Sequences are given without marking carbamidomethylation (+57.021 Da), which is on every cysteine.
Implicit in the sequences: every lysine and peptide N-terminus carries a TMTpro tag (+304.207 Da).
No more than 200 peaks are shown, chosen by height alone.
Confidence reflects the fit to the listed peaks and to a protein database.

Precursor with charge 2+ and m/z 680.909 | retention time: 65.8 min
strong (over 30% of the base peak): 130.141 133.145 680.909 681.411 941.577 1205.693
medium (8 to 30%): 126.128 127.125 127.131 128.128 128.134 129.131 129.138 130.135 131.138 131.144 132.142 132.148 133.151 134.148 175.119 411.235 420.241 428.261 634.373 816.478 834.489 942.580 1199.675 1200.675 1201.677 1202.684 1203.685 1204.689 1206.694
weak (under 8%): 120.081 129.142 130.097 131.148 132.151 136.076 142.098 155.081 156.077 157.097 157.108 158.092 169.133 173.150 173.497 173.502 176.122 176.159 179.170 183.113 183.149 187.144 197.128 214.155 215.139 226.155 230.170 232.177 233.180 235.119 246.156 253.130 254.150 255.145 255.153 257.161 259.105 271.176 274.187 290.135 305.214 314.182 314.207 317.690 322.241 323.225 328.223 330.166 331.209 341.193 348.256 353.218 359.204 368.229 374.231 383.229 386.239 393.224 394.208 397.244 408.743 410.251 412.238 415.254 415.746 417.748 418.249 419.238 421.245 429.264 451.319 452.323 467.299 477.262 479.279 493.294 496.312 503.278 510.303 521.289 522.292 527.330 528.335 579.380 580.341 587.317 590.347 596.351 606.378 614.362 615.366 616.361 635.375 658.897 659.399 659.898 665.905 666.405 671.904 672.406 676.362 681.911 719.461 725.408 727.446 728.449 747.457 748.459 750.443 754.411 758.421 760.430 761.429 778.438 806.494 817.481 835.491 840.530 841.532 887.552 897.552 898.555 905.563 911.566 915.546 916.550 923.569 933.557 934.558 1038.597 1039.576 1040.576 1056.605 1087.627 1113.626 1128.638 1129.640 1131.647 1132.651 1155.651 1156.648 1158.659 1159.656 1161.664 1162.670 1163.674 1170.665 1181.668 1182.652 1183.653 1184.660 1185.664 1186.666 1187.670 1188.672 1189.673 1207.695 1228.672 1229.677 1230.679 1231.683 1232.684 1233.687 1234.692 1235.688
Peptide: DTLLSVPGVR, confident, 99%
PTMs: only the fixed ones
Molecular formula: C54[13C]7H106N14[15N]2O18
Share of listed intensity explained: 72%
Bonds covered: 9 of 9
Source protein: Probable proton-coupled zinc antiporter SLC30A3 (Slc30a3, Q6QIX3)
Location: 307-316
Precursor neutral mass: 1359.803 Da
Residues whose order the peaks leave open: none
Fragment assignments:
mz,ion
175.119,y1
274.187,y2
331.209,y3
428.261,y4
527.330,y5
614.362,y6
727.446,y7
840.530,y8
941.577,y9
420.241,b1
521.289,b2
634.373,b3
747.457,b4
834.489,b5
933.557,b6
1087.627,b8
157.108,y1-H2O
158.092,y1-NH3
257.161,y2-NH3
314.182,y3-NH3
410.251,y4-H2O
411.235,y4-NH3
510.303,y5-NH3
596.351,y6-H2O
923.569,y9-H2O
503.278,b2-H2O
616.361,b3-H2O
816.478,b5-H2O
915.546,b6-H2O
493.294,a2
606.378,a3
719.461,a4
806.494,a5
905.563,a6
671.904,precursor-H2O²⁺
680.909,precursor²⁺
155.081,int PG
157.097,int GV
169.133,int VP-CO
187.144,int TL-CO
197.128,int VP
215.139,int TL
254.150,int VPG
314.207,int LLS
328.223,int TLL
353.218,int VPGV
397.244,int LSVP
415.254,int TLLS
305.214,intact tag
126.128,tag reporter
127.125,tag reporter
127.131,tag reporter
128.128,tag reporter
128.134,tag reporter
129.131,tag reporter
129.138,tag reporter
129.142,tag reporter
130.135,tag reporter
130.141,tag reporter
131.138,tag reporter
131.144,tag reporter
131.148,tag reporter
132.142,tag reporter
132.148,tag reporter
132.151,tag reporter
133.145,tag reporter
133.151,tag reporter
134.148,tag reporter
176.122,y1 isotope
255.153,int VPG isotope
412.238,y4-NH3 isotope
421.245,b1 isotope
429.264,y4 isotope
522.292,b2 isotope
528.335,y5 isotope
615.366,y6 isotope
635.375,b3 isotope
672.406,precursor-H2O²⁺ isotope
681.411,precursor²⁺ isotope
681.911,precursor²⁺ 2nd isotope
728.449,y7 isotope
748.459,b4 isotope
817.481,b5-H2O isotope
835.491,b5 isotope
841.532,y8 isotope
916.550,b6-H2O isotope
934.558,b6 isotope
942.580,y9 isotope

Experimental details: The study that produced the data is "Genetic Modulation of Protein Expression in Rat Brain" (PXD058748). organism=Rattus norvegicus. Sample conditions: material: whole brain. Protease: trypsin. Fragmentation: HCD; instrument: Orbitrap Fusion.